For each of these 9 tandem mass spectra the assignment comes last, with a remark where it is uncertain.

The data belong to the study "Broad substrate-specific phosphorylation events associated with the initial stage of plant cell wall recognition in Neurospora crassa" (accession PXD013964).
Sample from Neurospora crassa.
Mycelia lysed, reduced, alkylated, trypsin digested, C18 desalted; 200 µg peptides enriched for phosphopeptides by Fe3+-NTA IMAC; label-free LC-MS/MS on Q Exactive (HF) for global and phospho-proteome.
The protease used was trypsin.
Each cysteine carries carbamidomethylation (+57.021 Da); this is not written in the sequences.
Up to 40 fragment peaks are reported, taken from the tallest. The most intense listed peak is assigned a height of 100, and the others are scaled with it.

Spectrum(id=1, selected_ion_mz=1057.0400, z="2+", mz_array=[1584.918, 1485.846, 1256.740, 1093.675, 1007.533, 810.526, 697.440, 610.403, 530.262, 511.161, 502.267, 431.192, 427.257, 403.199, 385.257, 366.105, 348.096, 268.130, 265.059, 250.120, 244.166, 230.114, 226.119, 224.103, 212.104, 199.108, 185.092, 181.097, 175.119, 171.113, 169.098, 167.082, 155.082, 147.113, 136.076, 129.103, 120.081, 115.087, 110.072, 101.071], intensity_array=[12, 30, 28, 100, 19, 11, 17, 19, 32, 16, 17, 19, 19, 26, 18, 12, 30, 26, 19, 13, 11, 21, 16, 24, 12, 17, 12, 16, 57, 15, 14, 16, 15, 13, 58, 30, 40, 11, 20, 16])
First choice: S(+79.97)PTYVTQYPSVLSPKPLR
ID confidence: highly likely
Alternative assignments: SPT(+79.97)YVTQYPSVLSPKPLR (less likely)
Positional isomers that this scan does not fully resolve.
Share of listed intensity explained: 69%
Peak annotations (best match):
- Imm-Q, 101.071
- Imm-Y, 136.076
- b2-H3PO4, 167.082
- int(PT-CO), 171.113
- y1, 175.119
- int(PT-H2O), 181.097
- int(PS), 185.092
- int(PT), 199.108
- int(TQ-H2O), 212.104
- int(TQ), 230.114
- b2, 265.059
- b3-H3PO4, 268.130
- b3-H2O, 348.096
- b3, 366.105
- y3, 385.257
- b4-H3PO4, 431.192
- b4-H2O, 511.161
- b5-H3PO4, 530.262
- y5, 610.403
- y6, 697.440
- y7, 810.526
- y10, 1093.675
- y11, 1256.740
- y13, 1485.846
- y14, 1584.918

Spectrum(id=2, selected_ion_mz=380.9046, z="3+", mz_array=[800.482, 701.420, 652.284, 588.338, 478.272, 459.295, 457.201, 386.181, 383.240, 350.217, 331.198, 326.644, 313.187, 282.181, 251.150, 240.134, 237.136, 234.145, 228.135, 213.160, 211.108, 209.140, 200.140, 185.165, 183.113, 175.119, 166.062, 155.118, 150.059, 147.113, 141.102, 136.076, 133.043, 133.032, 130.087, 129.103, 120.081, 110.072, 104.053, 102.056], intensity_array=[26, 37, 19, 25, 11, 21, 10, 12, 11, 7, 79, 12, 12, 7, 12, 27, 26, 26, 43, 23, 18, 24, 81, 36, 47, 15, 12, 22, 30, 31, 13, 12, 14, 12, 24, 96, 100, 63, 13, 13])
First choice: LNIVIEKPSK
ID confidence: almost certain
Share of listed intensity explained: 47%
Peak annotations:
- Imm-E, 102.056
- y1-H2O, 129.103
- y1-NH3, 130.087
- y1, 147.113
- a2, 200.140
- b2-NH3, 211.108
- b2, 228.135
- y2, 234.145
- y3-H2O, 313.187
- y3, 331.198
- y4, 459.295
- y5, 588.338
- y6, 701.420
- y7, 800.482

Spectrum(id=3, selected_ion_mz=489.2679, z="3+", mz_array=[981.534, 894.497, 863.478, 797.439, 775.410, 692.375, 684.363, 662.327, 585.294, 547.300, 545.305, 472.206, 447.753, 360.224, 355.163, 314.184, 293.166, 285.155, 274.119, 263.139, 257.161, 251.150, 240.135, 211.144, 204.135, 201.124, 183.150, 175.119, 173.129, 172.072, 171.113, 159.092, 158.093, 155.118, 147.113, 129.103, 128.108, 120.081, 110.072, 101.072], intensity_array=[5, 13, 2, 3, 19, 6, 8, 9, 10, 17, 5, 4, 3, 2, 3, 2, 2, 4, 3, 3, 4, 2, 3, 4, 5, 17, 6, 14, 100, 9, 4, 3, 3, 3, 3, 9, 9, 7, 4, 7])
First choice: SIGNISPLVLCHR
ID confidence: almost certain
Share of listed intensity explained: 64%
Peak annotations:
- Imm-H, 110.072
- y1-NH3, 158.093
- int(IG), 171.113
- int(GN), 172.072
- a2, 173.129
- y1, 175.119
- int(PL-CO), 183.150
- b2, 201.124
- int(PL), 211.144
- b3-H2O, 240.135
- int(IGN), 285.155
- b4-NH3, 355.163
- y7^2+, 447.753
- y3, 472.206
- y4, 585.294
- y5, 684.363
- y6, 797.439
- y7, 894.497
- y8, 981.534

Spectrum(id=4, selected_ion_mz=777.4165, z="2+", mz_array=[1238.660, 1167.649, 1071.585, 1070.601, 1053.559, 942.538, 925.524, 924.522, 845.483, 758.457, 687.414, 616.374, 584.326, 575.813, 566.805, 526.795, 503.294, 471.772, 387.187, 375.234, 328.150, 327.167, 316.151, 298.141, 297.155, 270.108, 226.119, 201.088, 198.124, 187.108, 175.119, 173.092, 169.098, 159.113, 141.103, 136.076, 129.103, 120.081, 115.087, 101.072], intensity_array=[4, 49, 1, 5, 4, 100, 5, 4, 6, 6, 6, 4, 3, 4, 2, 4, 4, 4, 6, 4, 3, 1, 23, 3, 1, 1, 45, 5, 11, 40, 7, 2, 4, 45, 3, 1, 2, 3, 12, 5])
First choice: SVEAPQPSAALQSLR
ID confidence: almost certain
Share of listed intensity explained: 92%
Peak annotations:
- Imm-Q, 101.072
- a2, 159.113
- b2-H2O, 169.098
- int(EA-CO), 173.092
- y1, 175.119
- b2, 187.108
- int(PQ-CO), 198.124
- int(EA), 201.088
- int(PQ), 226.119
- int(APQ), 297.155
- b3-H2O, 298.141
- b3, 316.151
- int(PSAA), 327.167
- y3, 375.234
- b4, 387.187
- y9^2+, 471.772
- y4, 503.294
- y10-H2O^2+, 526.795
- y11-NH3^2+, 575.813
- y11^2+, 584.326
- y5, 616.374
- y6, 687.414
- y7, 758.457
- y8, 845.483
- y9-H2O, 924.522
- y9, 942.538
- y10-NH3, 1053.559
- y10, 1070.601
- y11, 1167.649

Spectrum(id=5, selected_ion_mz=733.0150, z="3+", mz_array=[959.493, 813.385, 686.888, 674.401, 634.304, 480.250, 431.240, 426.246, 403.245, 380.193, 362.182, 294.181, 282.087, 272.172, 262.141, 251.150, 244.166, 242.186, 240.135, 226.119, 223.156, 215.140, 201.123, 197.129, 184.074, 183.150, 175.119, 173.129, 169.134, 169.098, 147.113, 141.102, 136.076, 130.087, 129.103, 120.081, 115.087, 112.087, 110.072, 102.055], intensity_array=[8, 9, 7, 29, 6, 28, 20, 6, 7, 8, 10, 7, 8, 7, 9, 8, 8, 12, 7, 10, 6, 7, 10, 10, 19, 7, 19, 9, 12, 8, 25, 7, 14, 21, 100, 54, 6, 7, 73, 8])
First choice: KLS(+79.97)IDHFTTDTRPNGTADK
ID confidence: less likely
Alternative assignments: KLSIDHFT(+79.97)TDTRPNGTADK (less likely); KLSIDHFTT(+79.97)DTRPNGTADK (less likely)
Positional isomers that this scan does not fully resolve.
Peak annotations (best match):
- Imm-H, 110.072
- Imm-R-NH3, 112.087
- Imm-F, 120.081
- y1-H2O, 129.103
- y1-NH3, 130.087
- y1, 147.113
- b2, 242.186
- y2, 262.141
- y9^2+, 480.250
- y9, 959.493

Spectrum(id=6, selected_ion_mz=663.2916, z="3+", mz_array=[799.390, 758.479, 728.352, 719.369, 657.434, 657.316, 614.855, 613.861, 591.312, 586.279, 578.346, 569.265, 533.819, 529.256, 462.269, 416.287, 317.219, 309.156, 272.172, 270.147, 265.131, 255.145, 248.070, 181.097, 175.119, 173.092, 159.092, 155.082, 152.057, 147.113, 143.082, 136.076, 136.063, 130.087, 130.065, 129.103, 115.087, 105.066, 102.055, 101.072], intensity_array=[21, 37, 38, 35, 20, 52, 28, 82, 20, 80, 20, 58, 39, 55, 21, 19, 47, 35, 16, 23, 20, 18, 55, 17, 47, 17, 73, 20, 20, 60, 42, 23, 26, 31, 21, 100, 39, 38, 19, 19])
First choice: SCLTSSSIT(+79.97)ATAAAGPCPR
ID confidence: less likely
Alternative assignments: SCLTSSSITAT(+79.97)AAAGPCPR (less likely); SCLTS(+79.97)SSITATAAAGPCPR (less likely); SCLTSSS(+79.97)ITATAAAGPCPR (less likely)
Positional isomers that this scan does not fully resolve.
Peak annotations (best match):
- y1, 175.119
- b2, 248.070
- y2-NH3, 255.145
- y4^2+, 265.131
- y2, 272.172
- y4, 529.256
- y5, 586.279
- y6, 657.316
- y7, 728.352
- y8, 799.390

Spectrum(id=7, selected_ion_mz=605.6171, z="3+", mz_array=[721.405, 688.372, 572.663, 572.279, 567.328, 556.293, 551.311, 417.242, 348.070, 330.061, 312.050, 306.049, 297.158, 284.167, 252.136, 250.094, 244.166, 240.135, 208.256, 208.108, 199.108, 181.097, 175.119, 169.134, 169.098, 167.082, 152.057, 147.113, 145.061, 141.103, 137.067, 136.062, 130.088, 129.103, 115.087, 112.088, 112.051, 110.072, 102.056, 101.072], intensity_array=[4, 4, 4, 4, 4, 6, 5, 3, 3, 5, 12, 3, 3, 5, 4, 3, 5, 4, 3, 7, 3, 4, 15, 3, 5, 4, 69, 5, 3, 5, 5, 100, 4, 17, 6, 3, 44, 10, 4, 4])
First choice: VPSTQSQNAT(+79.97)PGPPPTR
ID confidence: about even
Peak annotations:
- Imm-Q, 101.072
- Imm-R-NH3, 112.088
- a2, 169.134
- y1, 175.119
- y5^2+, 284.167
- y5, 567.328
- y7, 721.405

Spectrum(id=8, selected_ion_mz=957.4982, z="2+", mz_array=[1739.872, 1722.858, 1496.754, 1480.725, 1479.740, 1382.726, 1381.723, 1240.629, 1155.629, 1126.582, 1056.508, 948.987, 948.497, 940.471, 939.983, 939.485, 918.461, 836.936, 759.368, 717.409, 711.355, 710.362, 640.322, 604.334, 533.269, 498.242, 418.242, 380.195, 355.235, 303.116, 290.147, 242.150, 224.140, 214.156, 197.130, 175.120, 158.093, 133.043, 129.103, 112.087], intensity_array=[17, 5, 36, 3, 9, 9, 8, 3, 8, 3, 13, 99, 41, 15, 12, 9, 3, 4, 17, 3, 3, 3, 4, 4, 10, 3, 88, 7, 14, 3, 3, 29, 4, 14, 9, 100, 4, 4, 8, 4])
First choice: QLICAAAIGTRPEDKDR
ID confidence: highly likely
Share of listed intensity explained: 87%
Peak annotations:
- Imm-R-NH3, 112.087
- Imm-C(cam), 133.043
- y1-NH3, 158.093
- y1, 175.120
- a2, 214.156
- b2-H2O, 224.140
- b2, 242.150
- y2, 290.147
- b3, 355.235
- y3, 418.242
- b4-NH3, 498.242
- y4, 533.269
- b6-NH3, 640.322
- b7-H2O, 710.362
- b7-NH3, 711.355
- y6, 759.368
- y15^2+, 836.936
- prec-H2O^2+, 948.497
- prec-NH3^2+, 948.987
- y9-NH3, 1056.508
- b11, 1155.629
- y11-NH3, 1240.629
- b13, 1381.723
- y13-NH3, 1382.726
- b14-NH3, 1479.740
- b14, 1496.754
- b16-NH3, 1722.858
- b16, 1739.872

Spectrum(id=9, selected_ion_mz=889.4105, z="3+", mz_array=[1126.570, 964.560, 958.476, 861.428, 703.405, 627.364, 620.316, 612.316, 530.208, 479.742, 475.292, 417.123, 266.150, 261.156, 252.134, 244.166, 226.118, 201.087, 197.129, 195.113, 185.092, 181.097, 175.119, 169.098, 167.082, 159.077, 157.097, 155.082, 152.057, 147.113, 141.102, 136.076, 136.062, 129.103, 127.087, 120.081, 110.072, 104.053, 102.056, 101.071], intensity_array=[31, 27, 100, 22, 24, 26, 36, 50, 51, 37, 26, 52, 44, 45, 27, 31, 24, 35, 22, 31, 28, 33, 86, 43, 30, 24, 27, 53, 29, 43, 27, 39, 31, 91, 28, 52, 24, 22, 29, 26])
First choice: MPPAAFASTS(+79.97)PFTGPPAPGPSPYANR
ID confidence: about even
Alternative assignments: MPPAAFAS(+79.97)TSPFTGPPAPGPSPYANR (less likely); MPPAAFAST(+79.97)SPFTGPPAPGPSPYANR (less likely); MPPAAFASTSPFT(+79.97)GPPAPGPSPYANR (less likely)
Positional isomers that this scan does not fully resolve.
Peak annotations (best match):
- Imm-M, 104.053
- Imm-F, 120.081
- Imm-Y, 136.076
- y1, 175.119
- int(APG), 226.118
- int(GPP), 252.134
- int(PPA), 266.150
- y9^2+, 479.742
- y12^2+, 612.316
- y5, 620.316
- y8, 861.428
- y9, 958.476
- y11, 1126.570